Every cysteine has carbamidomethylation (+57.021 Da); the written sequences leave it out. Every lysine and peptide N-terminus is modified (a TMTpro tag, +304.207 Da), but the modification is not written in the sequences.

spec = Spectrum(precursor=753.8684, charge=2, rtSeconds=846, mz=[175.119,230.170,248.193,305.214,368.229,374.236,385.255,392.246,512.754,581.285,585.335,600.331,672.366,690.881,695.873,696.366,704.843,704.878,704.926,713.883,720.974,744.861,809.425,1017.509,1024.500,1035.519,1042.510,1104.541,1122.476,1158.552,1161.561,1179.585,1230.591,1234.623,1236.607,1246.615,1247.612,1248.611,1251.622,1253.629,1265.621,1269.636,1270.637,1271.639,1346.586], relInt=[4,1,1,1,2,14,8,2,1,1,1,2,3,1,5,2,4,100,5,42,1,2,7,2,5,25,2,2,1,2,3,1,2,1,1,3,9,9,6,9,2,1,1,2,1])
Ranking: {"S[+79.9663]PEHSAEPIR": "99%"}
PTMs: phosphorylation on S1
Precursor error: +1.5 ppm
Cleavages seen: 6 of 9
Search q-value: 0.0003
Species: Homo sapiens
Ion assignments: 704.88 = parent-98^2 | 1035.52 = y9 | 385.26 = y3 | 809.43 = y7 | 1024.50 = b7-98 | 175.12 = y1 | 672.37 = y6 | 368.23 = y3-17 | 744.86 = parent-18^2 | 1017.51 = y9-18 | 600.33 = b3-98 | 305.21 = tag ion | 1122.48 = b7 | 585.34 = y5 | 512.75 = b7-98^2

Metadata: The sample under study is from Homo sapiens. Sample conditions: extract: phosphopeptide enrichment (Fe-NTA). The proteins were cleaved with trypsin. The spectra come from Orbitrap Fusion Lumos, and fragmentation was by HCD.